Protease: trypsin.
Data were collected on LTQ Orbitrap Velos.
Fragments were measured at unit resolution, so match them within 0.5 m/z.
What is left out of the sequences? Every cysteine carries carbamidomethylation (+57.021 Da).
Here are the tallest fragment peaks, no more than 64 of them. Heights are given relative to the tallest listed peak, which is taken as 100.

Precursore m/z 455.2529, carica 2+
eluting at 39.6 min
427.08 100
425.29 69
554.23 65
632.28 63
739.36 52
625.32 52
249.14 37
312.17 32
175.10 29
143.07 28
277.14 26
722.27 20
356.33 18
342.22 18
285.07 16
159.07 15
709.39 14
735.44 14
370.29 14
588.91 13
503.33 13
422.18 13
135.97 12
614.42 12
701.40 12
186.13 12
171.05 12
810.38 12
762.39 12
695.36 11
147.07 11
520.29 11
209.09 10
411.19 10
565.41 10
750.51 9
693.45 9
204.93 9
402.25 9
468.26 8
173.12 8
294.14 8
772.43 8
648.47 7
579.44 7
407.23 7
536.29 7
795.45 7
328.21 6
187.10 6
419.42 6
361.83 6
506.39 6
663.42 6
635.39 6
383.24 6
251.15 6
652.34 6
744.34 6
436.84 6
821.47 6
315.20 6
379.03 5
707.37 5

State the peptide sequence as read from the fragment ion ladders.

Converting the precursor at m/z 455.2529 (2+) to neutral mass gives 908.491 Da.

y ions: C-terminus first, starting mass water plus a proton (19.018):
y1 175.10: +156.08 = R
y2 312.17: +137.07 = H
y3 425.29: +113.12 = L/I
y4 554.23: +128.94 = E
y5 625.32: +71.09 = A
y6 739.36: +114.04 = N
Remaining mass between the last y ion and MH+: 170.14 = tentatively A + V, or G + L/I, order unknown

From the N-terminus, the b series, with one proton (1.007) as its origin:
b2 171.05: +170.04 = tentatively A + V, or G + L/I, order unknown
b3 285.07: +114.02 = N
b4 356.33: +71.26 = A
b 735.44: +379.11 = a stretch of undetermined residues
Gap between the last b ion and the whole peptide (MH+, less water): 156.05 = R

What the steps support is [170.04]NAELHR; they leave the rest open. Read L as L or I.

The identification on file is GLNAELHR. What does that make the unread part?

The gap of 170.04 is GL, calculated 170.106.
Calculated mass 908.483 Da; observed 908.491 Da.

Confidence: 99%
Fragment annotation:
- 143.07: a2
- 171.05: b2
- 175.10: y1
- 285.07: b3
- 294.14: y2-H2O
- 312.17: y2
- 328.21: a4
- 356.33: b4
- 370.29: y6^2+
- 407.23: y3-H2O
- 425.29: y3
- 427.08: y7^2+
- 468.26: b5-NH3
- 536.29: y4-H2O
- 554.23: y4
- 625.32: y5
- 707.37: a7
- 735.44: b7
- 739.36: y6